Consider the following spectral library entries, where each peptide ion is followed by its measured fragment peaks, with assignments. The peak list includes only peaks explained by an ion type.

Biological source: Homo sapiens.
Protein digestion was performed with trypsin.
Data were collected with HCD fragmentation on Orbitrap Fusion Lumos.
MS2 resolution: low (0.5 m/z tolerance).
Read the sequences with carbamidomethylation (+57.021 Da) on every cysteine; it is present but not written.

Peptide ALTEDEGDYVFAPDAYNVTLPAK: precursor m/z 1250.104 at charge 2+
• 1506.8 → 249 = y14 isotope
• 1505.8 → 243 = y14
• 1406.7 → 669 = y13
• 1260.6 → 485 = y12 isotope
• 1259.6 → 587 = y12
• 1188.6 → 999 = y11
• 1093.4 → 155 = b10
• 1076.4 → 121 = b10-H2O isotope
• 1075.5 → 198 = b10-H2O
• 994.3 → 166 = b9
• 976.4 → 275 = y9 or b9-H2O
• 831.3 → 184 = b8
• 813.4 → 101 = b8-H2O
• 742.3 → 178 = y7
• 641.3 → 112 = b6-H2O
• 628.3 → 110 = y6
• 529.2 → 290 = y5
• 512.3 → 131 = y5-NH3 or b5-H2O
• 428.3 → 213 = y4
• 315.2 → 742 = y3
• 286.1 → 130 = b3
• 268.2 → 105 = b3-H2O
• 185.1 → 110 = b2
P(correct): 0.99